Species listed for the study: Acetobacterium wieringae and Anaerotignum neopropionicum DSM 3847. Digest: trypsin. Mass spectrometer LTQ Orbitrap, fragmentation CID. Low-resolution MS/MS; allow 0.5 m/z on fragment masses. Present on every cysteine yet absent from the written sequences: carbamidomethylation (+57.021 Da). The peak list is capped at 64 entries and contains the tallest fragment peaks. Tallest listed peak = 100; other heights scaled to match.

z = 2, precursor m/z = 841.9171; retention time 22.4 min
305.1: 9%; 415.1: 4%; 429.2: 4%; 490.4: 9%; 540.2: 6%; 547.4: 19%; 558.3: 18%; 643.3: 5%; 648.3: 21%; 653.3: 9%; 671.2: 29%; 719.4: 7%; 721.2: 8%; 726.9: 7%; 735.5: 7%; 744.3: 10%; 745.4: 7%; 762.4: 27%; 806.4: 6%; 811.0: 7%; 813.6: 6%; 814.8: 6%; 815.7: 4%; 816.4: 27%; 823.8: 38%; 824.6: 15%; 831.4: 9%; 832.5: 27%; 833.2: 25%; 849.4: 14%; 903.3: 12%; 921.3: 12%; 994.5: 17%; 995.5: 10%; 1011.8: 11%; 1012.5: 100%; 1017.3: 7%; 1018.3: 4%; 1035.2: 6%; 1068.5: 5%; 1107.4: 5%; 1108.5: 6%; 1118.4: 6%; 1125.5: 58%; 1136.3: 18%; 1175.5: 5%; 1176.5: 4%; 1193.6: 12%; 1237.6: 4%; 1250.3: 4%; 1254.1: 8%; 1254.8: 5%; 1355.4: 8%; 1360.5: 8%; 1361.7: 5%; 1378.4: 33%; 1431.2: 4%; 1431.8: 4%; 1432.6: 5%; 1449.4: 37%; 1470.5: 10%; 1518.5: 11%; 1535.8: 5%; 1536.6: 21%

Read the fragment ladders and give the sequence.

The neutral mass is 1681.820 Da for the 2+ precursor at m/z 841.9171.

y series, read from the C-terminus, starting from water plus a proton (19.018):
y? 305.1: +286.1 = a stretch of undetermined residues
y? 490.4: +185.3 = a gap that fits A + N, or G + K/Q (order open)
y? 547.4: +57.0 = G
y? 648.3: +100.9 = T
y? 762.4: +114.1 = N
y? 849.4: +87.0 = S
y? 1012.5: +163.1 = Y
y? 1125.5: +113.0 = L/I
y? 1254.8: +129.3 = E
y? 1470.5: +215.7 = a gap that fits D + T, or E + S (order open)
Delta (MH+ - last y): 212.3 = a gap that fits D + P, or L/I + V (order open)

b-ion series, N-terminus onward, starting at 1.007 (a proton):
b? 429.2: +428.2 = a stretch of undetermined residues
b? 558.3: +129.1 = E
b? 671.2: +112.9 = L/I
b? 921.3: +250.1 = a gap that fits H + L/I, or S + Y (order open)
b? 1136.3: +215.0 = a gap that fits K/Q + S, or N + T (order open)
b? 1193.6: +57.3 = G
b? 1378.4: +184.8 = a gap that fits A + N, or G + K/Q (order open)
b? 1449.4: +71.0 = A
b? 1536.6: +87.2 = S
Delta mass, final b ion to full peptide (MH+ minus water): 128.2 = K/Q

Reading, N- to C-terminus: (212.3 Da)(215.7 Da)ELYSNTG(184.8 Da)AS(K/Q) (unresolved stretches are given as masses). I and L are not distinguished.

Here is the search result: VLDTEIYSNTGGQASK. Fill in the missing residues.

212.3: VL, 212.152 by calculation
215.7: DT, 216.075 by calculation
184.8: GQ, 185.080 by calculation
Calculated mass 1681.816 Da; observed 1681.820 Da.

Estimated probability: 0.99
What each peak is: 305.1 -> y3; 415.1 -> y4-H2O; 429.2 -> b4; 490.4 -> y5; 540.2 -> b5-H2O; 547.4 -> y6; 558.3 -> b5; 643.3 -> a6; 648.3 -> y7; 653.3 -> b6-H2O; 671.2 -> b6; 744.3 -> y8-H2O; 762.4 -> y8; 806.4 -> a7; 816.4 -> b7-H2O; 831.4 -> y9-H2O; 833.2 -> prec-H2O++; 849.4 -> y9; 903.3 -> b8-H2O; 921.3 -> b8; 994.5 -> y10-H2O; 995.5 -> y10-H2O M+1; 1012.5 -> y10; 1017.3 -> b9-H2O; 1118.4 -> b10-H2O; 1125.5 -> y11; 1136.3 -> b10; 1175.5 -> b11-H2O; 1193.6 -> b11; 1237.6 -> y12-NH3; 1254.8 -> y12; 1360.5 -> b13-H2O; 1378.4 -> b13; 1431.8 -> b14-H2O; 1432.6 -> b14-NH3; 1449.4 -> b14; 1470.5 -> y14; 1518.5 -> b15-H2O; 1536.6 -> b15